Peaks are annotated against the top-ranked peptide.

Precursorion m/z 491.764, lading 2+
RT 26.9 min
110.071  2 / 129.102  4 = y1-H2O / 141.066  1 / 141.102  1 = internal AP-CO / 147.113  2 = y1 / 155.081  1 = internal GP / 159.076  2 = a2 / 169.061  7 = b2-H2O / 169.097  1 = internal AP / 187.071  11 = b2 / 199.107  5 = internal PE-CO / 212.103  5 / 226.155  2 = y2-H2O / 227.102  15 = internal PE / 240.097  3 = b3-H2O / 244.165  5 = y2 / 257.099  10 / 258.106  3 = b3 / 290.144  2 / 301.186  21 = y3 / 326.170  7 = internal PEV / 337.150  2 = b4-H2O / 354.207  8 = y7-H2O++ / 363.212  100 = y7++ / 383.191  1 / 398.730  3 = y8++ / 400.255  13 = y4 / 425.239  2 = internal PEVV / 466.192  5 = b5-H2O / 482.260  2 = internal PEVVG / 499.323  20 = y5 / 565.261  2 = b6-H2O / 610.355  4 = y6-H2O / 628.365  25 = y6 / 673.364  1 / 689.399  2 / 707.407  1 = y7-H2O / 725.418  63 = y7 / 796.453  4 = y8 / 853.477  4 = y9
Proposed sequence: EGAPEVVGPK [0.99]
Matched intensity: 93%
Bond coverage: 9 of 9
From protein: Protein ITPRID2 (ITPRID2, P28290)

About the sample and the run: Sample from Homo sapiens. The method of fragmentation was HCD.